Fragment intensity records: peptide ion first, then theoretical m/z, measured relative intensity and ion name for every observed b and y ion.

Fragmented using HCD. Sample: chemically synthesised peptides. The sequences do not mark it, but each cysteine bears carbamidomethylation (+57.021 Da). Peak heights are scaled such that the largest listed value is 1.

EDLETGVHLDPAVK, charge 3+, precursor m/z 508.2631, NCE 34
```text
* 147.1128 (0.47) y1
* 159.1128 (0.02) y3 2+
* 245.0768 (0.11) b2
* 246.1812 (0.22) y2
* 317.2183 (0.06) y3
* 358.1609 (0.02) b3
* 390.2242 (0.29) y7 2+
* 414.2711 (1.00) y4
* 439.7584 (0.04) y8 2+
* 468.2691 (0.09) y9 2+
* 518.7929 (0.22) y10 2+
* 529.2980 (0.09) y5
* 583.3142 (0.15) y11 2+
* 639.8563 (0.02) y12 2+
* 642.3821 (0.15) y6
* 779.4410 (0.22) y7
* 935.5309 (0.05) y9
* 1036.5786 (0.04) y10
```

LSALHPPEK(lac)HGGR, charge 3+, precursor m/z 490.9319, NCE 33
```text
* 175.1190 (0.18) y1
* 201.1234 (0.12) b2
* 213.6140 (0.05) y4 2+
* 232.1404 (0.01) y2
* 272.1605 (0.05) b3
* 289.1619 (0.09) y3
* 313.6721 (0.03) y5 2+
* 378.1934 (0.02) y6 2+
* 426.2208 (0.11) y4
* 426.7198 (0.22) y7 2+
* 475.2462 (0.77) y8 2+
* 522.3035 (0.03) b5
* 543.7756 (0.13) y9 2+
* 626.3369 (0.07) y5
* 635.8362 (0.06) y11 2+
* 648.8384 (0.01) b12 2+
* 679.3522 (0.18) y12 2+
* 755.3795 (0.06) y6
* 852.4323 (0.28) y7
* 949.4850 (1.00) y8
* 1086.5439 (0.03) y9
```

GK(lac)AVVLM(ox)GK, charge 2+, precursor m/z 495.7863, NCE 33
```text
* 147.1128 (0.04) y1
* 204.1343 (0.16) y2
* 258.1448 (1.00) b2
* 329.1819 (0.57) b3
* 351.1697 (0.43) y3
* 428.2504 (0.05) b4
* 464.2537 (0.41) y4
* 467.2755 (0.03) y8 2+
* 563.3221 (0.42) y5
* 640.4028 (0.01) b6
* 662.3906 (0.43) y6
* 733.4277 (0.84) y7
```

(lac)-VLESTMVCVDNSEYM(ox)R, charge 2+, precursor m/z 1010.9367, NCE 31
```text
* 172.0968 (0.04) b1
* 175.1190 (0.14) y1
* 285.1809 (0.67) b2
* 322.1544 (0.14) y2
* 414.2235 (1.00) b3
* 485.2177 (0.16) y3
* 501.2555 (0.07) b4
* 602.3032 (0.18) b5
* 614.2603 (0.04) y4
* 701.2923 (0.11) y5
* 733.3437 (0.10) b6
* 815.3352 (0.18) y6
* 832.4121 (0.07) b7
* 930.3622 (0.32) y7
* 1029.4305 (0.12) y8
* 1206.5381 (0.02) b10
* 1288.5297 (0.01) y10
* 1536.6556 (0.02) b13
* 1607.6498 (0.01) y13
```

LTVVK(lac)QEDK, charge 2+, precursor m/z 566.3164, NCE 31
```text
* 147.1128 (0.42) y1
* 215.1390 (0.45) b2
* 262.1397 (0.12) y2
* 314.2074 (0.06) b3
* 360.1821 (0.12) y5 2+
* 391.1823 (0.10) y3
* 409.7163 (0.10) y6 2+
* 413.2758 (0.05) b4
* 459.2505 (0.06) y7 2+
* 509.7744 (0.01) y8 2+
* 519.2409 (0.20) y4
* 719.3570 (1.00) y5
* 818.4254 (0.96) y6
* 917.4938 (0.64) y7
* 1018.5415 (0.29) y8
```

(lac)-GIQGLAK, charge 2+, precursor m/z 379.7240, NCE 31
```text
* 130.0499 (0.10) b1
* 147.1128 (0.76) y1
* 218.1499 (0.36) y2
* 243.1339 (0.33) b2
* 258.6606 (0.03) y5 2+
* 315.2027 (0.07) y6 2+
* 331.2340 (0.07) y3
* 371.1925 (0.10) b3
* 388.2554 (0.66) y4
* 428.2140 (0.20) b4
* 516.3140 (1.00) y5
* 541.2980 (0.03) b5
* 629.3981 (0.07) y6
```

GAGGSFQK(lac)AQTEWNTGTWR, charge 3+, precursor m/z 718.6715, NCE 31
```text
* 129.0659 (0.37) b2
* 175.1190 (0.59) y1
* 186.0873 (0.11) b3
* 243.1088 (0.20) b4
* 260.1373 (0.10) y4 2+
* 310.6612 (0.10) y5 2+
* 330.1408 (0.30) b5
* 361.1983 (0.13) y2
* 403.1956 (0.11) b8 2+
* 438.7141 (0.18) b9 2+
* 462.2459 (0.21) y3
* 477.2092 (0.19) b6
* 502.7434 (0.05) b10 2+
* 519.2674 (0.56) y4
* 525.2436 (0.23) y8 2+
* 553.2673 (0.04) b11 2+
* 605.2678 (0.23) b7
* 617.7886 (0.10) b12 2+
* 620.3151 (0.62) y5
* 639.7968 (0.10) y10 2+
* 710.8282 (0.17) b13 2+
* 734.3580 (1.00) y6
* 775.3734 (0.01) y12 2+
* 805.3839 (0.28) b8
* 876.4210 (0.26) b9
* 897.4081 (0.01) b17 2+
* 912.9368 (0.04) y14 2+
* 920.4373 (0.92) y7
* 956.4528 (0.03) y15 2+
* 1004.4796 (0.05) b10
* 1049.4799 (0.29) y8
* 1105.5272 (0.04) b11
* 1150.5276 (0.43) y9
* 1234.5698 (0.13) b12
* 1278.5862 (0.08) y10
* 1692.7612 (0.04) b16
```

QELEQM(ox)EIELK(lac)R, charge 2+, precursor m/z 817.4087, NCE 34
```text
* 175.1190 (1.00) y1
* 258.1085 (0.08) b2
* 371.1925 (0.17) b3
* 375.2350 (0.07) y2
* 488.3191 (0.09) y3
* 500.2351 (0.08) b4
* 775.3291 (0.11) b6
```

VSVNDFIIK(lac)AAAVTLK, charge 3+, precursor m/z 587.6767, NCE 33
```text
* 147.1128 (0.27) y1
* 187.1077 (0.16) b2
* 260.1969 (0.11) y2
* 361.2445 (0.31) y3
* 437.2738 (0.22) y8 2+
* 460.3130 (0.12) y4
* 493.8159 (0.11) y9 2+
* 515.2460 (0.08) b5
* 531.3501 (0.23) y5
* 602.3872 (0.53) y6
* 662.3144 (0.10) b6
* 673.4243 (1.00) y7
* 775.3985 (0.07) b7
* 873.5404 (0.55) y8
* 888.4825 (0.08) b8
* 986.6245 (0.46) y9
```

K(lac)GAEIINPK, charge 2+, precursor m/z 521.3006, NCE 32
```text
* 147.1128 (1.00) y1
* 244.1656 (0.09) y2
* 258.1448 (0.07) b2
* 329.1819 (0.06) b3
* 342.7000 (0.01) b6 2+
* 357.2133 (0.01) y6 2+
* 421.2425 (0.01) y8 2+
* 471.2926 (0.02) y4
* 571.3086 (0.01) b5
* 584.3766 (0.02) y5
* 684.3926 (0.01) b6
* 713.4192 (0.03) y6
* 784.4564 (0.05) y7
* 798.4356 (0.03) b7
* 841.4778 (0.08) y8
* 895.4883 (0.01) b8
```

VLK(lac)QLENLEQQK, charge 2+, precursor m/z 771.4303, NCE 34
```text
* 147.1128 (0.43) y1
* 213.1598 (0.29) b2
* 275.1714 (0.22) y2
* 403.2299 (0.34) y3
* 413.2758 (0.70) b3
* 532.2725 (0.39) y4
* 541.3344 (0.17) b4
* 634.3483 (0.10) b10 2+
* 645.3566 (0.30) y5
* 654.4185 (0.11) b5
* 665.3541 (0.07) y10 2+
* 759.3995 (0.45) y6
* 888.4421 (0.91) y7
* 1001.5262 (1.00) y8
* 1129.5848 (0.68) y9
* 1267.6892 (0.13) b10
* 1329.7009 (0.41) y10
```